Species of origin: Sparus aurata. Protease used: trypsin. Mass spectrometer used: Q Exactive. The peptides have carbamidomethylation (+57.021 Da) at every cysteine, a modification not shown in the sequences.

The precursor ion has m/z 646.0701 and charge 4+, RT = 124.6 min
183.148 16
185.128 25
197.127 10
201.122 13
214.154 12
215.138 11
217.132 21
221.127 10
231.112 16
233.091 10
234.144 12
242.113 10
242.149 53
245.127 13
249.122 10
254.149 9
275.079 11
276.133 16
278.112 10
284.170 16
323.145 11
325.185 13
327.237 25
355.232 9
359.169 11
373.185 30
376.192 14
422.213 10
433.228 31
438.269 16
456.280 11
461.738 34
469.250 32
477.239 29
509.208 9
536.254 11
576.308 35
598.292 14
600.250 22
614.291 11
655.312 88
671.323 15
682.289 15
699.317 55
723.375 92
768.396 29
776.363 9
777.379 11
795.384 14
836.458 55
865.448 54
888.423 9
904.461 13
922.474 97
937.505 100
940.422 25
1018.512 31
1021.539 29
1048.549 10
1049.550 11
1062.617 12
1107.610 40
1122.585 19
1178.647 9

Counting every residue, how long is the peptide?
Its length is 25 residues.

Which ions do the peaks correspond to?
242.113: int(PGS)
254.149: int(VPG)
278.112: b2
284.170: y2
323.145: int(GQH)
325.185: int(GPLG)
373.185: int(PFQ)
376.192: y8-NH3^2+
422.213: int(GQHV)
433.228: y9^2+
461.738: y10^2+
469.250: y5
598.292: y6
600.250: b5
614.291: int(PGSPFQ)
655.312: y7
671.323: a6
682.289: b6-NH3
699.317: b6
768.396: y8
865.448: y9
904.461: y10-H2O
922.474: y10
940.422: b9
1021.539: y11
1122.585: y12

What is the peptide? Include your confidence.
YNGQHVPGSPFQFTVGPLGEGGAHK
P(correct): 0.99

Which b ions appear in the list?
b2, b5, b6 and b9.

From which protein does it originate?
Filamin A (flna, A0A671TIY6), residues 2169 to 2193.

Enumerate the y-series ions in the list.
y2, y5, y6, y7, y8, y9, y10, y11 and y12.

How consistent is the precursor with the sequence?
A theoretical m/z of 646.0700 puts the error at +0.1 ppm.